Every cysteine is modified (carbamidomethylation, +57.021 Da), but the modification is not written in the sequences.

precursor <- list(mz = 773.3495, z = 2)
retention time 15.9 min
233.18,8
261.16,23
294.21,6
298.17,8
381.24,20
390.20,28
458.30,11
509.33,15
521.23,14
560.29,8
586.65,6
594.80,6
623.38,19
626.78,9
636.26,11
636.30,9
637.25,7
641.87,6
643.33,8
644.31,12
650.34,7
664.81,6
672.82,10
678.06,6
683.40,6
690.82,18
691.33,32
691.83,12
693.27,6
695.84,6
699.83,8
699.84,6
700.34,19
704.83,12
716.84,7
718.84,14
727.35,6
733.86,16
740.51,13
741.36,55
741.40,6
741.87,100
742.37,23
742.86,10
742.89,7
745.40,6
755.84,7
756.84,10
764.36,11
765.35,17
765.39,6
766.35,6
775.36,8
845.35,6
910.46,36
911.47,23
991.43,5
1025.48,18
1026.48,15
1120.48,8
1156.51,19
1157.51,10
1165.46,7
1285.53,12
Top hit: M(+15.99)IEMDGTENKSKF
Certainty: almost certain
Lower-ranked matches: none
Chemical formula: C64H104N16O24S2 | Explained intensity: 39% | Bonds covered: 10 of 12 | Organism: Homo sapiens
Labelled peaks:
233.18	a2+
261.16	b2+
294.21	y2+
381.24	y3+
390.20	b3+
509.33	y4+
521.23	b4+
623.38	y5+
626.78	b11++
636.26	b5+
643.33	y11++
690.82	b12++ or y12-H2O++
693.27	b6+
699.83	y12++
764.36	precursor-H2O++
910.46	y8+
911.47	y8+ M+1
1025.48	y9+
1026.48	y9+ M+1
1156.51	y10+
1157.51	y10+ M+1
1165.46	b10+
1285.53	y11+

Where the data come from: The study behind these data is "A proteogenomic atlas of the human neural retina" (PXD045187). The origin of the sample is Homo sapiens. The sample: material: neural retina; clinical group: healthy (no visual impairment). Protein digestion was performed with chymotrypsin. Run on timsTOF Pro 2. Low-resolution MS/MS; allow 0.5 m/z on fragment masses.